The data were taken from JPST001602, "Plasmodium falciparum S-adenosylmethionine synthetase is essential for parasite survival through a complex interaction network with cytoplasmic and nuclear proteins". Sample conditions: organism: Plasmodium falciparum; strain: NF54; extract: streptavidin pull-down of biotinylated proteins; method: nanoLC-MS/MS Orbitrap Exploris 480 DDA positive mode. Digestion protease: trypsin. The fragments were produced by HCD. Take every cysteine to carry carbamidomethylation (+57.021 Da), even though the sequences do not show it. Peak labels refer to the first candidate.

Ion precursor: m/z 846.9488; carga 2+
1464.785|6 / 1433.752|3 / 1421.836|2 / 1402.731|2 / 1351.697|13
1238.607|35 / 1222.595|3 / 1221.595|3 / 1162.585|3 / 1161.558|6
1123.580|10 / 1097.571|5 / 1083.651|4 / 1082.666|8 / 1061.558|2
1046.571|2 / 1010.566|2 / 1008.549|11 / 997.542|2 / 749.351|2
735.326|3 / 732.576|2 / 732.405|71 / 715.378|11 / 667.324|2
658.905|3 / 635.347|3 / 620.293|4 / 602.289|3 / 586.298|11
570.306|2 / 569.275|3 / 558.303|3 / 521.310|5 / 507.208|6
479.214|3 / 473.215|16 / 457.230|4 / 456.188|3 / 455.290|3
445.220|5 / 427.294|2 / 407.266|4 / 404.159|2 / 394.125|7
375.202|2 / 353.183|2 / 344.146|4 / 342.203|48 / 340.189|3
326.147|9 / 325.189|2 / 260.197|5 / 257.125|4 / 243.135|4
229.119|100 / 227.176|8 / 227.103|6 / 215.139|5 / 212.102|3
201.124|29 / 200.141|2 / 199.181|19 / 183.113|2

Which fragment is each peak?
internal LI-CO 199.181, a2 201.124, internal PN 212.102, internal EL-CO 215.139, internal LI 227.176, b2 229.119, internal EL 243.135, y2 260.197, internal LPN 325.189, internal PNN 326.147, b3 342.203, internal IDD 344.146, internal NFI 375.202, internal DDY 394.125, y3 407.266, a4 427.294, b4 455.290, internal LIDD 457.230, internal PNNF 473.215, internal IDDY 507.208, y4 521.310, internal PNNFI 586.298, y5 635.347, b6-H2O 667.324, y6-NH3 715.378, y6 732.405, y8 1008.549, y9 1123.580, y10 1238.607, y11 1351.697, y12 1464.785

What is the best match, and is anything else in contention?
1. VELIDDYLPNNFIK: firm, 99%

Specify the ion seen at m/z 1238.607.
The annotation at m/z 1238.607 is y10, which stands for the last 10 residues (DDYLPNNFIK), charge 1+.